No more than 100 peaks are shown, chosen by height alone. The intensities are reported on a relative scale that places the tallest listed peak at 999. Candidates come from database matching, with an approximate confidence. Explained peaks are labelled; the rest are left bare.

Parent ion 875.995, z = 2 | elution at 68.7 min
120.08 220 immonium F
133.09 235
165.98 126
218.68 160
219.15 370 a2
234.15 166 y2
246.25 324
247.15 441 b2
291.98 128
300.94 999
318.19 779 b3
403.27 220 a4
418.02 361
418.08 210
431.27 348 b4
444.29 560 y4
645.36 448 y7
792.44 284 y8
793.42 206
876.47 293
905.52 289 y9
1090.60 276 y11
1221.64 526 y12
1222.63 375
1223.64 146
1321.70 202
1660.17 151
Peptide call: FVALVMNALFGGSPLSK - 99%
PTMs: none | Formula: C82H131N19O21S | Intensity explained: 56% | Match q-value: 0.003 | Measured neutral mass: 1749.975 Da | Residues the ladder does not order: F1-V2, N7-A8, G11-S13, P14-L15, S16-K17

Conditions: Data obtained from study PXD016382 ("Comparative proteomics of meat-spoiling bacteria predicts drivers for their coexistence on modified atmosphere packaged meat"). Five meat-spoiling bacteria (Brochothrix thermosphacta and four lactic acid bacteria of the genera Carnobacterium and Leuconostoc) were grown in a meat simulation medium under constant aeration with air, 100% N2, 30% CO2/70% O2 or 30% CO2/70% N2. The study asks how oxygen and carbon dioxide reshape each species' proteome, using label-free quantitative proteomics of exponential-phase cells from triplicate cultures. Sample details: material: bacterial cells; medium: meat simulation medium; time: exponential growth phase. Enzyme: trypsin. Peptides were fragmented with HCD and the spectra were recorded on Q Exactive HF-X.